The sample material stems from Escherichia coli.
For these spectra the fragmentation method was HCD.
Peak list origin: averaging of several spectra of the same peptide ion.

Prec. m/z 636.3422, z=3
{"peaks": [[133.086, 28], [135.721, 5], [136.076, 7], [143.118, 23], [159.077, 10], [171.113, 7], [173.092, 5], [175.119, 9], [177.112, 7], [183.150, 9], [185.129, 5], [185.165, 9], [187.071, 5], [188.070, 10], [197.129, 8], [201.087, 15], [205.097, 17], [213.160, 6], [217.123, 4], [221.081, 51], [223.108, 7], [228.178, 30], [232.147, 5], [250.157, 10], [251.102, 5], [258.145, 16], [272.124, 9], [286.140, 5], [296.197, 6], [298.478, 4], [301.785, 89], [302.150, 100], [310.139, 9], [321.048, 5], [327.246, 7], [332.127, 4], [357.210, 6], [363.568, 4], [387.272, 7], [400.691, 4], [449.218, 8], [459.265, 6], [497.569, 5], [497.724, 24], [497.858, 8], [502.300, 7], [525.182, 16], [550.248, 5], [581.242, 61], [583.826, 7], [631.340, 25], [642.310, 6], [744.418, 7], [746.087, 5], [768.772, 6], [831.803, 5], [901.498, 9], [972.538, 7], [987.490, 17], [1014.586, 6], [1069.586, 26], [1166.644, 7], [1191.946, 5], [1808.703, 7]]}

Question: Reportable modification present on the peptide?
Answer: No, none.

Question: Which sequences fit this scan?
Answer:
  AEAEALGVPPDLIEDVLR, very high

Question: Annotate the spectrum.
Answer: 175.119 -> y1 | 387.272 -> y3 | 502.300 -> y4 | 631.340 -> y5 | 744.418 -> y6 | 972.538 -> y8 | 1069.586 -> y9 | 1166.644 -> y10 | 583.826 -> y10^2 | 201.087 -> b2 | 272.124 -> b3 | 642.310 -> b7 | 173.092 -> a2

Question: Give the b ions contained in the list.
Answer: b2, b3 and b7.

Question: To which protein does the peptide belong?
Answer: T-protein (tyrA, P07023), residues 59 to 76.